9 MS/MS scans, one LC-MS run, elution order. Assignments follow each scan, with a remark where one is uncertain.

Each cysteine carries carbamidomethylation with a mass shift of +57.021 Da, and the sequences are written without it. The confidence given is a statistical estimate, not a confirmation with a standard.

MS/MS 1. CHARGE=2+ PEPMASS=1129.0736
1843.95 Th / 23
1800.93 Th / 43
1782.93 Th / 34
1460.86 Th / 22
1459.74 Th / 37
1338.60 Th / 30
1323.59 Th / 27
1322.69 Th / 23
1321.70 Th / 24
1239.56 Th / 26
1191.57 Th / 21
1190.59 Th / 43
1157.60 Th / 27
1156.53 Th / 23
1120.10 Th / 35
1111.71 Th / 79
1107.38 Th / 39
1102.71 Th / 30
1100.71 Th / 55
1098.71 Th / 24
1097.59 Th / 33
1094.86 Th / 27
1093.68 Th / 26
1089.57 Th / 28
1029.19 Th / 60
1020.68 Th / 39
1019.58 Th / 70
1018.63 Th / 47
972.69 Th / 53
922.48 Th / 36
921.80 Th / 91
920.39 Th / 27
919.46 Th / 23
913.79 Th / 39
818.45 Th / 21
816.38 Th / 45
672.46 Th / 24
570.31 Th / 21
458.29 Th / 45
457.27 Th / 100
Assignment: TVLTPATN(deam)HMGN(deam)VTFTIPANR, 50%; something else, 50%
Annotated peaks: {"457.27": "y(4)", "570.31": "y(5)", "818.45": "y(7)", "919.46": "b(9)-NH3 or y(8)", "921.80": "y(17)++", "972.69": "y(18)++", "1018.63": "y(9)", "1029.19": "y(19)++", "1120.10": "p-H2O++", "1190.59": "y(11)", "1191.57": "y(11) isotope", "1239.56": "b(12)", "1321.70": "y(12)", "1322.69": "y(12) isotope", "1338.60": "b(13)", "1782.93": "b(17)-H2O", "1800.93": "b(17)"}

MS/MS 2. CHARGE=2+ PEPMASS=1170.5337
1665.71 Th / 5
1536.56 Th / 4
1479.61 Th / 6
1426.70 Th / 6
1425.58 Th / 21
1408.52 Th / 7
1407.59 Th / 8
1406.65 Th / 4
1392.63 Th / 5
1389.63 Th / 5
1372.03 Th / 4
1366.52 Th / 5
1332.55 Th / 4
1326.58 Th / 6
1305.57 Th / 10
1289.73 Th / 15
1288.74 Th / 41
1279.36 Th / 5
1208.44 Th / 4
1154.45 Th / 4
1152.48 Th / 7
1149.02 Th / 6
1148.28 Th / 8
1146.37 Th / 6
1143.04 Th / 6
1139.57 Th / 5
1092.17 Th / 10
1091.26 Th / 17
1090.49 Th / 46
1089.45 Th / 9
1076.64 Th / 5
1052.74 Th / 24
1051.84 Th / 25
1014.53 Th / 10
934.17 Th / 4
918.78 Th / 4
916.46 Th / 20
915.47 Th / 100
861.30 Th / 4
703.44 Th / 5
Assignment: GLTFQQN(deam)ASSMCVPDQDTAIR, 75%; GLTFQ(deam)QNASSMCVPDQDTAIR, 5%; GLTFQQ(deam)NASSMCVPDQDTAIR, 5%
Annotated peaks under the best match: {"703.44": "y(6)", "861.30": "b(8)", "915.47": "y(8)", "916.46": "y(8) isotope", "1014.53": "y(9)", "1305.57": "y(11)", "1326.58": "b(12)", "1392.63": "y(12)", "1407.59": "b(13)-H2O", "1425.58": "b(13)", "1426.70": "b(13) isotope", "1479.61": "y(13)", "1665.71": "y(15)"}

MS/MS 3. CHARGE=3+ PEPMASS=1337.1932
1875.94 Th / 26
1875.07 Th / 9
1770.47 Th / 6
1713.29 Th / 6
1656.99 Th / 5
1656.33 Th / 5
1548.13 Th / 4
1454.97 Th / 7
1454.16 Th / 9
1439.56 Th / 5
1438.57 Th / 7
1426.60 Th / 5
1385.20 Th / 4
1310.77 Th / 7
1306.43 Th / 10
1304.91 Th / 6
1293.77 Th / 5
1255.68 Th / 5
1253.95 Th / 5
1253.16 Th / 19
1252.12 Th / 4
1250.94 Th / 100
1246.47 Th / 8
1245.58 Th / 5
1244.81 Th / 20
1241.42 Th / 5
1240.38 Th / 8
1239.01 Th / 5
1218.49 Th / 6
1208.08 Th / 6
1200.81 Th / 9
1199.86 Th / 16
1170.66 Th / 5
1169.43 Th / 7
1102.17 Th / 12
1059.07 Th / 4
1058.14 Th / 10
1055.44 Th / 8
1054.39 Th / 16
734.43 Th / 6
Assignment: CVPLNN(deam)GCGCWAN(deam)GTYHEAGSEFWADGTCSQWCR, 40%; CVPLNNGCGCWAN(deam)GTYHEAGSEFWADGTCSQWCR via the M+1 peak, 15%; CVPLN(deam)NGCGCWAN(deam)GTYHEAGSEFWADGTCSQWCR, 10%; CVPLN(deam)N(deam)GCGCWANGTYHEAGSEFWADGTCSQWCR, 5%; something else, 30%
Annotated peaks under the best match: {"1054.39": "y(8)", "1055.44": "y(8) isotope", "1102.17": "b(20)-H2O++", "1169.43": "y(9)", "1240.38": "y(10)", "1241.42": "y(10) isotope", "1244.81": "y(21)-NH3++ or y(32)-H2O+++", "1250.94": "y(32)+++", "1253.16": "y(21)++", "1310.77": "y(22)++", "1426.60": "y(11)", "1656.33": "y(28)++", "1875.94": "y(32)++"}

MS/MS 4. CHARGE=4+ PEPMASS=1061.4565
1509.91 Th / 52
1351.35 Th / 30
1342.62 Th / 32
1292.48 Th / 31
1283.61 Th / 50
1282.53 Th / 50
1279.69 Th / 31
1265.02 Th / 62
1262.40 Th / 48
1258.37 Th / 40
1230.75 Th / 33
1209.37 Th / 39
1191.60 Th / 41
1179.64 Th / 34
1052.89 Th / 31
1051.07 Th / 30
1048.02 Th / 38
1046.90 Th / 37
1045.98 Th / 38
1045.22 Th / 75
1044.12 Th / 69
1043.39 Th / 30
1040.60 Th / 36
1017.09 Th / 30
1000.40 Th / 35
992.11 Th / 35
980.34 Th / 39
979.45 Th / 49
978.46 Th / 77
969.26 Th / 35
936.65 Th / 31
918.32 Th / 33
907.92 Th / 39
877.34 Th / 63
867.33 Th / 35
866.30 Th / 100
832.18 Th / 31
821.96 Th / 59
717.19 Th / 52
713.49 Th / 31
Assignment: KCDPTEVELDN(deam)QIVTATQSNICDEDSATETCYTYDR, 25%; KCDPTEVELDNQ(deam)IVTATQSNICDEDSATETCYTYDR, 15%; something else, 60%
Annotated peaks under the best match: {"717.19": "y(5)", "821.96": "b(14)++", "877.34": "y(6)", "907.92": "b(16)++", "978.46": "y(7)", "979.45": "y(7) isotope", "1179.64": "b(21)++", "1279.69": "y(10)"}

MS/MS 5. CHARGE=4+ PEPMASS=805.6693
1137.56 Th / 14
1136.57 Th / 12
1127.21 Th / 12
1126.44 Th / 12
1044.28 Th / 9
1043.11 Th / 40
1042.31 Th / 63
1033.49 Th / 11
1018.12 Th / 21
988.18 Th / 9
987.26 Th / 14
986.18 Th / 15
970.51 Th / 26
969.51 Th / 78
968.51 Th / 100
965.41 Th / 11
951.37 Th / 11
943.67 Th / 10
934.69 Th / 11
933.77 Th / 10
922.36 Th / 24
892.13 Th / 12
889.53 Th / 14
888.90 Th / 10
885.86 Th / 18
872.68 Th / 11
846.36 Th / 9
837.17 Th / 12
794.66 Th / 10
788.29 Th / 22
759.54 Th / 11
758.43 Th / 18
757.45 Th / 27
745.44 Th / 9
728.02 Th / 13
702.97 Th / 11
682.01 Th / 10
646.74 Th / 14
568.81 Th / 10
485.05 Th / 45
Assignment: APSAEVEMTAYVILAHVTAQPAPNPEDLKR via the M+1 peak, 50%; APSAEVEMTAYVILAHVTAQ(deam)PAPNPEDLKR, 30%; something else, 20%
Annotated peaks under the best match: {"485.05": "y(8)++", "568.81": "y(10)++", "757.45": "y(6)", "837.17": "y(15)++", "872.68": "y(16)++", "892.13": "b(17)++", "968.51": "y(8)", "969.51": "y(8) isotope", "1042.31": "b(20)++", "1126.44": "b(22)++", "1136.57": "y(10)"}

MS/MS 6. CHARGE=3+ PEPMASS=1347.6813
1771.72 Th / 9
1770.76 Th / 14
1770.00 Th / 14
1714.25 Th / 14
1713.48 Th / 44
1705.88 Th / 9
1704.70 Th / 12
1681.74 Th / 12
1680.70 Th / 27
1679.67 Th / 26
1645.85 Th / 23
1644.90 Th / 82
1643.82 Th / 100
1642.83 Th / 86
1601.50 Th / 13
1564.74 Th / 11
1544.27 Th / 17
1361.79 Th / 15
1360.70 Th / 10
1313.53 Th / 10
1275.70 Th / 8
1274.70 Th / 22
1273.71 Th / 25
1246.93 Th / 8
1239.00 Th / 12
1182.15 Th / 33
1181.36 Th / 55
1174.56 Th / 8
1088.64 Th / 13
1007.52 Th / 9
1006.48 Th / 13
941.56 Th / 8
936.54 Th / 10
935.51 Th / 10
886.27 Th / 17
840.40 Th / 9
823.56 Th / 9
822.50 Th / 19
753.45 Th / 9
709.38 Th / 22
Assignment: SSQSLLHSNGYNYLDWYLQKPGQSPQ(deam)LLIYLGSNR, 30%; SSQSLLHSNGYNYLDWYLQKPGQ(deam)SPQLLIYLGSNR, 20%; SSQSLLHSNGYNYLDWYLQ(deam)KPGQSPQLLIYLGSNR, 15%; SSQSLLHSNGYNYLDWYLQKPGQSPQLLIYLGSN(deam)R, 10%; something else, 25%
Annotated peaks under the best match: {"709.38": "y(6)", "753.45": "b(7)", "822.50": "y(7)", "823.56": "y(7) isotope", "840.40": "b(8)", "935.51": "y(8)", "936.54": "b(9)-H2O", "941.56": "y(17)-H2O++", "1088.64": "y(19)++", "1174.56": "b(11)", "1181.36": "y(20)++", "1239.00": "y(21)++ or b(21)-H2O++", "1246.93": "y(32)+++", "1274.70": "y(11)", "1275.70": "y(11) isotope", "1361.79": "y(12)", "1544.27": "y(26)++", "1564.74": "b(14)", "1601.50": "y(27)++ or b(28)-H2O++", "1643.82": "y(15)", "1679.67": "b(15)", "1680.70": "b(15) isotope", "1713.48": "y(29)++", "1770.00": "y(30)++"}

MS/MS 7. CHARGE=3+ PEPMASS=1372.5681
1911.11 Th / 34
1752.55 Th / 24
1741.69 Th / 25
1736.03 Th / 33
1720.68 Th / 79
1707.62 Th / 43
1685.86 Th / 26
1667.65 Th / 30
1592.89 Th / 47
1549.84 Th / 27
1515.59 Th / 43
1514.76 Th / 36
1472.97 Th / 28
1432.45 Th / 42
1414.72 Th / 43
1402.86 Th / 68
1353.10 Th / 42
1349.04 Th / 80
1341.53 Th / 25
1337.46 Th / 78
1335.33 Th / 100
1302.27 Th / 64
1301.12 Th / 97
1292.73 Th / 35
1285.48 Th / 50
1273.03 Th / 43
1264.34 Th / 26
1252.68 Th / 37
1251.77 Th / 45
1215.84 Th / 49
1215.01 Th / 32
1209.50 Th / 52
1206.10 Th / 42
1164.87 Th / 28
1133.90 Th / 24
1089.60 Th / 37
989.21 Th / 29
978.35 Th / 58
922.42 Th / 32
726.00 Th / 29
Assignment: CDPTEVELDN(deam)Q(deam)IVTATQSNICDEDSATETCYTYDR, 10%; CDPTEVELDNQIVTATQ(deam)SN(deam)ICDEDSATETCYTYDR, 10%; CDPTEVELDNQIVTATQSN(deam)ICDEDSATETCYTYDR via the M+1 peak, 5%; CDPTEVELDN(deam)QIVTATQSN(deam)ICDEDSATETCYTYDR, 5%; something else, 70%
Annotated peaks under the best match: {"978.35": "y(7)", "1164.87": "y(19)++", "1215.01": "y(20)++", "1285.48": "b(11)-H2O", "1301.12": "y(22)++", "1341.53": "y(23)-H2O++", "1515.59": "b(13)", "1707.62": "y(29)++"}

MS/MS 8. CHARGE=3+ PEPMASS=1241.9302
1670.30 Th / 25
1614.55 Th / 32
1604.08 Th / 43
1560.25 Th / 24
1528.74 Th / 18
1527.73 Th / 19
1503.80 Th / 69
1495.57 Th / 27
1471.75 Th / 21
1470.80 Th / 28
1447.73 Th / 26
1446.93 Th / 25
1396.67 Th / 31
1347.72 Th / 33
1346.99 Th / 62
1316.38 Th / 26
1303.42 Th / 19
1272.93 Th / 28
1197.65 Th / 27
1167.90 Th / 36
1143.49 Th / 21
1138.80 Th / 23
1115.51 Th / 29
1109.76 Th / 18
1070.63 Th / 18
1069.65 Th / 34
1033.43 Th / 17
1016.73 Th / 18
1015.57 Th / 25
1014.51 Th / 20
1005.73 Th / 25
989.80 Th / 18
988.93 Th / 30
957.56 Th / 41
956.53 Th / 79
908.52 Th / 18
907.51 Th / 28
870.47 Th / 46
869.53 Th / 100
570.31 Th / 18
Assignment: YFAHSILTVSEEEWNTGETYTCVVAHEALPNR, 80%; something else, 20%
Annotated peaks: {"570.31": "y(5)", "869.53": "y(22)+++", "907.51": "y(8)", "908.52": "y(8) isotope", "1014.51": "b(9)-H2O", "1069.65": "y(28)+++", "1109.76": "y(19)++", "1138.80": "y(30)+++", "1303.42": "y(22)++", "1346.99": "y(23)++", "1446.93": "y(25)++"}

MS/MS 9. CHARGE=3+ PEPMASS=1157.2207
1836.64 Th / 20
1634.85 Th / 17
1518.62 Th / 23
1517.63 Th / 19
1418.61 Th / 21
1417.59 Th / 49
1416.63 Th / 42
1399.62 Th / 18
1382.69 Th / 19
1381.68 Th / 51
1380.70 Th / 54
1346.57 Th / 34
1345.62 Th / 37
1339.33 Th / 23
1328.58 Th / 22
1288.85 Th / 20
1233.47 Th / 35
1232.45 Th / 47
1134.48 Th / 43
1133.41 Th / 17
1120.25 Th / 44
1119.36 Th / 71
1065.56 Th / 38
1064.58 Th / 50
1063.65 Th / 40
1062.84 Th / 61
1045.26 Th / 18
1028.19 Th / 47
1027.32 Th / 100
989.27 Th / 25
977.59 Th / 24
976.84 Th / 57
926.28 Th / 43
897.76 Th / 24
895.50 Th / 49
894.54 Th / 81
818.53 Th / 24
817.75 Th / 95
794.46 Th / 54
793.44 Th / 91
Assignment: FDFQGTCNYVLATTGCPGVSTQ(deam)GLTPFTVTTK, 60%; FDFQGTCN(deam)YVLATTGCPGVSTQGLTPFTVTTK, 5%; FDFQ(deam)GTCNYVLATTGCPGVSTQGLTPFTVTTK, 5%; something else, 30%
Annotated peaks under the best match: {"793.44": "y(7)", "794.46": "y(7) isotope", "817.75": "y(16)++", "894.54": "y(8)", "895.50": "y(8) isotope", "897.76": "y(17)++", "926.28": "y(18)++", "976.84": "y(19)++", "1027.32": "y(20)++", "1045.26": "b(19)++", "1062.84": "y(21)++", "1064.58": "y(10)", "1065.56": "y(10) isotope", "1119.36": "y(22)++", "1133.41": "b(9)", "1232.45": "b(10) or b(23)++", "1288.85": "b(24)++", "1328.58": "b(11)-NH3", "1339.33": "b(25)++", "1345.62": "b(11)", "1346.57": "b(11) isotope", "1381.68": "y(13)", "1382.69": "y(13) isotope", "1399.62": "b(12)-NH3", "1416.63": "b(12)", "1517.63": "b(13)", "1518.62": "b(13) isotope", "1634.85": "y(16)"}

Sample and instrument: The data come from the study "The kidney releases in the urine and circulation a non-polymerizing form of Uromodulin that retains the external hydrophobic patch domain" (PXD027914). Species sampled: Homo sapiens. The sample: method: Orbitrap Fusion Lumos, trypsin digest, CID. Digestion was done with trypsin. Fragmentation = CID. Fragment m/z values are accurate only to about 0.5.